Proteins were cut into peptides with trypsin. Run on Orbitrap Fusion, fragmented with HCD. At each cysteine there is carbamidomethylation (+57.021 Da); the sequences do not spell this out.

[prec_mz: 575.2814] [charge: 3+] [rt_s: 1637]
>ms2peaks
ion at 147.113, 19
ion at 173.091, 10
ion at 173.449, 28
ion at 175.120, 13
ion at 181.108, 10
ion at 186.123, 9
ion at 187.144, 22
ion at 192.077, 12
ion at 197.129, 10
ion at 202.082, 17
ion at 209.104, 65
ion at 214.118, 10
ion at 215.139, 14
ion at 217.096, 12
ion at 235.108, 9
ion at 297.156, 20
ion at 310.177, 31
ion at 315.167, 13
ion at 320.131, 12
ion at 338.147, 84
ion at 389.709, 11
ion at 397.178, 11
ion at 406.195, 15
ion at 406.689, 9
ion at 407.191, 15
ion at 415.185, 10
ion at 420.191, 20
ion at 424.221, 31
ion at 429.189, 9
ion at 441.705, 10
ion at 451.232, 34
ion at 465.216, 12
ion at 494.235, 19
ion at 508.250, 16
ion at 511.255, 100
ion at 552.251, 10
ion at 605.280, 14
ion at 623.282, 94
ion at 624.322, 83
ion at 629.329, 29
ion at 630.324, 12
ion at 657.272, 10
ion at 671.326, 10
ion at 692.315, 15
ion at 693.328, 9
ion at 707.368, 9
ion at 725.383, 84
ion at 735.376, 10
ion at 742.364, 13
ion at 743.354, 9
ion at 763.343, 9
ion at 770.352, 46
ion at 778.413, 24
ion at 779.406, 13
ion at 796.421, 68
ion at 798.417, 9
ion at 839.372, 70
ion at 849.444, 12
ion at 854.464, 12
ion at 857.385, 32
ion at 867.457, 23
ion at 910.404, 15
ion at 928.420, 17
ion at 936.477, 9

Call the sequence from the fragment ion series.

The precursor ion (m/z 575.2814, charge 3+) has a neutral mass of 1722.822 Da.

y series, read from the C-terminus, beginning at water plus a proton (19.018):
y1 147.113: +128.095 = K
y2 310.177: +163.064 = Y
y3 424.221: +114.044 = N
y4 511.255: +87.034 = S
y6 725.383: +214.128 = a gap that fits L/I + T (order open)
y7 796.421: +71.038 = A
y8 867.457: +71.036 = A
Taking the last y ion from MH+ leaves 856.37 = an unresolved gap

b ions read from the N-terminal end; the starting point is a proton (1.007):
b2 209.104: +208.097 = a gap that fits A + H (order open)
b3 338.147: +129.043 = E
b4 451.232: +113.085 = L/I
b5 508.250: +57.018 = G
b6 623.282: +115.032 = D
b7 770.352: +147.070 = F
b8 857.385: +87.033 = S
b9 928.420: +71.035 = A

These singly charged ions give only part of the sequence: (208.097 Da)ELGDFSAA(214.128 Da)SNYK. L is written for L/I.

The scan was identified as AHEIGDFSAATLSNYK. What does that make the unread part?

The gap of 208.097 is AH, calculated 208.096.
The gap of 214.128 is TL, calculated 214.132.
The whole peptide comes to 1722.821 Da, against 1722.822 measured.

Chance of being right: 99%
Fragment assignments:
147.113 → y1
173.091 → int. AT
181.108 → a2
187.144 → int. TL-CO
197.129 → int. TL-H2O
202.082 → int. SN
209.104 → b2
215.139 → int. TL
217.096 → int. FS-H2O
235.108 → int. FS
297.156 → int. LSN-H2O
310.177 → y2
315.167 → int. LSN
320.131 → b3-H2O
338.147 → b3
389.709 → y7-H2O 2+
407.191 → y3-NH3
415.185 → int. EIGD
420.191 → b8-H2O 2+
424.221 → y3
429.189 → b8 2+
451.232 → b4
508.250 → b5
511.255 → y4
605.280 → b6-H2O
623.282 → b6
707.368 → y6-H2O
725.383 → y6
770.352 → b7
778.413 → y7-H2O
779.406 → y7-NH3
796.421 → y7
839.372 → b8-H2O
849.444 → y8-H2O
857.385 → b8
867.457 → y8
910.404 → b9-H2O
928.420 → b9
936.477 → y9-H2O